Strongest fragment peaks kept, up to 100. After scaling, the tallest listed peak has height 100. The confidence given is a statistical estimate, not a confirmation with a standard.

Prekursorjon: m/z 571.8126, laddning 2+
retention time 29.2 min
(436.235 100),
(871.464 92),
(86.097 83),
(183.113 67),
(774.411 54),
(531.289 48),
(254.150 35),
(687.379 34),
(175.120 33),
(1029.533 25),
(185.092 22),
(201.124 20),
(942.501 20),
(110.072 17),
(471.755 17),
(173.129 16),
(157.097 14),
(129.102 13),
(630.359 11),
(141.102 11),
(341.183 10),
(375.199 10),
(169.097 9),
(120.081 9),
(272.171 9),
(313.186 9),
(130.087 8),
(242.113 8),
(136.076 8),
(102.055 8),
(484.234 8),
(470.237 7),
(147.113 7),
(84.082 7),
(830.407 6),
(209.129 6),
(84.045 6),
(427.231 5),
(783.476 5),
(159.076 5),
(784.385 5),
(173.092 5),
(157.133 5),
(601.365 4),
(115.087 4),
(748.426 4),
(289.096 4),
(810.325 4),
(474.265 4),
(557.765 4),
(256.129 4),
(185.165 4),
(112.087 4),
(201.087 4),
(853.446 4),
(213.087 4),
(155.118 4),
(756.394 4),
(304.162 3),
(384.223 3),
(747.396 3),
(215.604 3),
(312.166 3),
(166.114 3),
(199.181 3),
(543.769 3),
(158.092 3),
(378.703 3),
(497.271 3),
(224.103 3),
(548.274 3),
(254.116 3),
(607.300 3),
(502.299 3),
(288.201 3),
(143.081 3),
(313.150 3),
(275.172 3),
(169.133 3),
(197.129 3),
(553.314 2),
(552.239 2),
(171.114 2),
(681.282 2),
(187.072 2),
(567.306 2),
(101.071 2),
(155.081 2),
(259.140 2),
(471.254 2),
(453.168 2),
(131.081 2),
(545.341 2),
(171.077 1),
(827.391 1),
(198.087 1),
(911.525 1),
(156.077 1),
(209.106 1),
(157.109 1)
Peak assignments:
84.045: imm E-H2O
86.097: imm L/I
102.055: imm E
112.087: imm R-NH3
129.102: internal-GV-CO
131.081: internal-SA-CO
141.102: internal-AP-CO
157.097: internal-GV
157.109: y(1)-H2O
158.092: y(1)-NH3
159.076: internal-SA
169.097: internal-AP
171.114: internal-VA
173.092: internal-AE-CO
173.129: a(2)
175.120: y(1)
183.113: b(2)-H2O
185.092: internal-PS
201.087: internal-AE
201.124: b(2)
224.103: internal-PSG-H2O
242.113: internal-PSG
254.150: b(3)-H2O
256.129: internal-SAP
304.162: y(2)
313.150: internal-APSG
313.186: internal-GVGV
341.183: internal-PSGV
375.199: y(3)
378.703: y(8)-H2O^2+
427.231: y(9)-H2O^2+
436.235: y(9)^2+
471.755: y(10)^2+
474.265: y(4)
497.271: internal-PSGVGV
531.289: y(5)
630.359: y(6)
687.379: y(7)
756.394: y(8)-H2O
774.411: y(8)
853.446: y(9)-H2O
871.464: y(9)
942.501: y(10)
1029.533: y(11)
Proposed sequence: ISAPSGVGVAER (confidence 99%)
Mods: none | Chemical formula: C48H83N15O17 | Theoretical neutral mass: 1141.6091 Da | Cleavages seen: 11 of 11 | Organism: Frankia alni | Measured neutral mass: 1141.611 Da | Residues whose order the peaks leave open: none

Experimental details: The analysed material came from Frankia alni ACN14a. Recorded for this sample: strain: ACN14a. The peptides result from digestion with trypsin. MS/MS acquired on Q Exactive.